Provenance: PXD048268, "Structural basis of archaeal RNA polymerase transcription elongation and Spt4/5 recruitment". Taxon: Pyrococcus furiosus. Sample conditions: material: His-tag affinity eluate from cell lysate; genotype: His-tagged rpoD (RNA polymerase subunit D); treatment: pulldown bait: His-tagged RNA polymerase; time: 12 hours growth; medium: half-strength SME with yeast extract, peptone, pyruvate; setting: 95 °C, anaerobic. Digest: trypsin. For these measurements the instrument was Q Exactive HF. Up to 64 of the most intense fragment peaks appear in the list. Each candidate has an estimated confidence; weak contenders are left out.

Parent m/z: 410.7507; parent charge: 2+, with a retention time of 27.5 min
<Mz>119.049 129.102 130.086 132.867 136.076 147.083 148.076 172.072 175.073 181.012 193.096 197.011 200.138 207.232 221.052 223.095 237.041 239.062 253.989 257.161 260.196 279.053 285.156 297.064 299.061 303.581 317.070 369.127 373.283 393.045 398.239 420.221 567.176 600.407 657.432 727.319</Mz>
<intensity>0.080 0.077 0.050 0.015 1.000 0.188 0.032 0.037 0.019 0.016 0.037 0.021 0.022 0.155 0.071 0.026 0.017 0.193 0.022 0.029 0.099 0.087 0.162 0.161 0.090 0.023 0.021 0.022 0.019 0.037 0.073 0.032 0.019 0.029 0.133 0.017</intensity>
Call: YGNIILK
How sure: 0.80
Other contenders: YGNLLIK (prob. 0.15)
These differ only by I and L, which have the same mass.
Neutral mass: 819.487 Da
Identified fragments under the best match:
m/z 260.20: y2
m/z 373.28: y3
m/z 600.41: y5
m/z 657.43: y6
m/z 129.10: y1-H2O
m/z 130.09: y1-NH3
m/z 193.10: a2
m/z 172.07: int. GN
m/z 285.16: int. GNI
m/z 398.24: int. GNII
m/z 136.08: Y immonium